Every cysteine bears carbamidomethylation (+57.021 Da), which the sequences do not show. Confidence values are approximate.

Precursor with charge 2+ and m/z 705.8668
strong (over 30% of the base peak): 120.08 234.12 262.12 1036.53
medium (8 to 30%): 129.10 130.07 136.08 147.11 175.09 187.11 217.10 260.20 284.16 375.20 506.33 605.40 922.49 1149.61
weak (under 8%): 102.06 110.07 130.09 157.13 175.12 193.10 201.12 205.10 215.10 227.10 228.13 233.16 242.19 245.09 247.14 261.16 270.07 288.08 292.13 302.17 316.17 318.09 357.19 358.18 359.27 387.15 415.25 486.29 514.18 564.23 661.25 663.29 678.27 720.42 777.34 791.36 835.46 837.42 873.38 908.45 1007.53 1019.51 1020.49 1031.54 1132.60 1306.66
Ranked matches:
  NFLNSN[+0.9840]DVFVLK (confident, 99%)
Molecular formula: C65H99N15O20 | Bond coverage: 10 of 11 | Organism: Homo sapiens | Observed mass: 1409.719 Da | Stretches of unproven order: N1-F2
Peak labels:
y1 +K: 147.11
y2 +L: 260.20
y3 +V: 359.27
y4 +F: 506.33
y5 +V: 605.40
y6 +D: 720.42
y7 +N[+0.9840]: 835.46
y8 +S: 922.49
y9 +N: 1036.53
y10 +L: 1149.61
b2 +NF: 262.12
b3 +L: 375.20
y1-H2O: 129.10
y1-NH3: 130.09
y2-H2O: 242.19
y9-NH3: 1019.51
y10-NH3: 1132.60
b2-NH3: 245.09
b3-H2O: 357.19
b3-NH3: 358.18
a2: 234.12
DV-CO internal: 187.11
DV internal: 215.10
LN internal: 228.13
FL-CO internal: 233.16
VF internal: 247.14
FL internal: 261.16
SN[+0.9840]D internal: 318.09
F immonium: 120.08

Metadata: This sample is of Homo sapiens origin. Sample conditions: run type: fraction series; strain: Hep3B; material: cells; health: hepatocellular carcinoma; method: Q Exactive, data-dependent LC-MS/MS; fraction: fraction 10. The experiment used HCD for fragmentation.